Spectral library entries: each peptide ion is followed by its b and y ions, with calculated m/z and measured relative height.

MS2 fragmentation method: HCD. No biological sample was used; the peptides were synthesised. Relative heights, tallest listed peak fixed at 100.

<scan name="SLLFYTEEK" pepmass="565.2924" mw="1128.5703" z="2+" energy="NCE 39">
<mz>147.113 201.123 276.155 314.207 405.198 506.246 669.309 816.377 929.461</mz>
<ab>15 100 39 12 18 50 56 51 27</ab>
<ann>"y_1" "b_2" "y_2" "b_3" "y_3" "y_4" "y_5" "y_6" "y_7"</ann>
</scan>

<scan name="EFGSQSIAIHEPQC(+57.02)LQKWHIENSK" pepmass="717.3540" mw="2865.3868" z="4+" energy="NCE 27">
<mz>147.113 234.145 243.129 277.118 348.188 421.172 457.230 477.230 521.277 556.616 590.314 645.316 683.011 706.690 712.844 727.373 744.385 773.395 816.081 834.420 840.409 845.092 864.099 898.941 913.122 913.453 933.468 967.471 1024.013 1041.548 1059.531</mz>
<ab>3 3 2 9 5 2 3 5 2 6 6 21 14 49 9 6 26 100 18 30 3 19 59 11 3 13 2 24 5 3 9</ab>
<ann>"y_1" "y_2" "y_6 3+" "b_2" "y_3" "b_4" "y_7 2+" "y_4" "y_8 2+" "y_13 3+" "y_5" "y_15 3+" "y_16 3+" "y_17 3+" "b_13 2+" "y_6" "y_18 3+" "y_19 3+" "y_20 3+" "y_13 2+" "b_21 3+" "y_21 3+" "y_22 3+" "y_14 2+" "y_23 3+" "y_7" "b_9" "y_15 2+" "y_16 2+" "y_8" "y_17 2+"</ann>
</scan>

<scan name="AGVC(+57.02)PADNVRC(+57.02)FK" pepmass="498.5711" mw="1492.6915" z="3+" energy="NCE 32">
<mz>129.066 147.113 228.134 294.181 388.165 412.216 454.212 469.729 505.248 553.774 610.313 633.790 683.324 709.381 711.834 823.424 938.451 1009.488 1106.541 1266.572</mz>
<ab>3 3 6 2 1 5 2 5 14 100 5 46 1 2 3 9 11 13 8 1</ab>
<ann>"b_2" "y_1" "b_3" "y_2" "b_4" "y_6 2+" "y_3" "y_7 2+" "y_8 2+" "y_9 2+" "y_4" "y_10 2+" "y_11 2+" "y_5" "y_12 2+" "y_6" "y_7" "y_8" "y_9" "y_10"</ann>
</scan>

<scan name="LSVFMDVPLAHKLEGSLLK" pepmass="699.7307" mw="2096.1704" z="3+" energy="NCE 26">
<mz>147.113 187.144 201.123 260.197 300.192 447.260 512.811 517.334 548.330 578.301 646.377 653.398 702.932 759.461 760.446 825.966 899.500 919.498 949.034 992.550 1024.615 1305.789</mz>
<ab>5 9 30 2 11 7 2 3 1 3 1 38 27 2 52 81 100 2 33 23 2 6</ab>
<ann>"y_1" "y_3 2+" "b_2" "y_2" "b_3" "b_4" "y_9 2+" "y_5" "y_10 2+" "b_5" "y_6" "y_12 2+" "y_13 2+" "y_7" "y_14 2+" "y_15 2+" "y_16 2+" "b_17 2+" "y_17 2+" "y_18 2+" "y_9" "y_12"</ann>
</scan>

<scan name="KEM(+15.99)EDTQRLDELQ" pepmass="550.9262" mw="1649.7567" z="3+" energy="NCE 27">
<mz>147.076 258.145 260.160 267.615 325.129 375.652 389.203 405.180 439.682 504.230 517.732 534.223 574.274 617.314 631.788 649.250 696.309 697.317 750.297 752.851 773.415 878.356 901.474</mz>
<ab>90 1 8 1 1 1 1 1 1 1 3 1 3 1 22 2 100 16 1 99 1 1 1</ab>
<ann>"y_1" "b_2" "y_2" "b_4 2+" "b_5 2+" "b_6 2+" "y_3" "b_3" "b_7 2+" "y_4" "b_8 2+" "b_4" "b_9 2+" "y_5" "b_10 2+" "b_5" "b_11 2+" "y_11 2+" "b_6" "b_12 2+" "y_6" "b_7" "y_7"</ann>
</scan>

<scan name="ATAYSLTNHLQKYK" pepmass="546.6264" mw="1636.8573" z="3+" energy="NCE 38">
<mz>147.113 173.092 244.129 310.176 408.740 438.271 465.761 516.285 566.330 572.827 616.343 679.414 697.875 733.394 816.473 930.516 1031.563 1144.647 1231.679</mz>
<ab>80 100 9 73 10 30 11 30 28 19 61 28 31 22 22 29 32 8 18</ab>
<ann>"y_1" "b_2" "b_3" "y_2" "y_6 2+" "y_3" "y_7 2+" "y_8 2+" "y_4" "y_9 2+" "y_10 2+" "y_5" "y_11 2+" "y_12 2+" "y_6" "y_7" "y_8" "y_9" "y_10"</ann>
</scan>

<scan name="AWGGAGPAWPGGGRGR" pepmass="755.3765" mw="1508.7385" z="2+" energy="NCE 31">
<mz>175.119 232.140 258.124 315.145 372.167 421.723 443.204 505.768 534.278 569.797 597.278 598.308 626.818 656.359 668.315 668.321 719.858 842.438 854.394 1010.528 1067.549 1138.586 1252.629 1278.613 1335.634</mz>
<ab>24 24 30 14 15 6 14 47 36 16 14 28 89 100 36 36 30 22 38 28 24 6 14 4 6</ab>
<ann>"y_1" "y_2" "b_2" "b_3" "b_4" "y_8 2+" "b_5" "y_10 2+" "y_11 2+" "y_12 2+" "b_7" "y_13 2+" "y_14 2+" "y_7" "b_8" "b_15 2+" "y_15 2+" "y_8" "b_9" "y_10" "y_11" "y_12" "y_14" "b_14" "b_15"</ann>
</scan>

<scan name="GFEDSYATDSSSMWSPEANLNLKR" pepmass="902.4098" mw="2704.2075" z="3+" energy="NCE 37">
<mz>175.119 205.097 303.214 334.140 416.298 449.167 527.804 530.341 536.199 571.320 643.425 757.468 828.505 957.548 1054.600 1141.632 1327.712 1458.752 1545.784 1719.848</mz>
<ab>28 36 7 5 6 9 12 11 6 4 8 16 32 13 100 62 33 8 8 4</ab>
<ann>"y_1" "b_2" "y_2" "b_3" "y_3" "b_4" "y_9 2+" "y_4" "b_5" "y_10 2+" "y_5" "y_6" "y_7" "y_8" "y_9" "y_10" "y_11" "y_12" "y_13" "y_15"</ann>
</scan>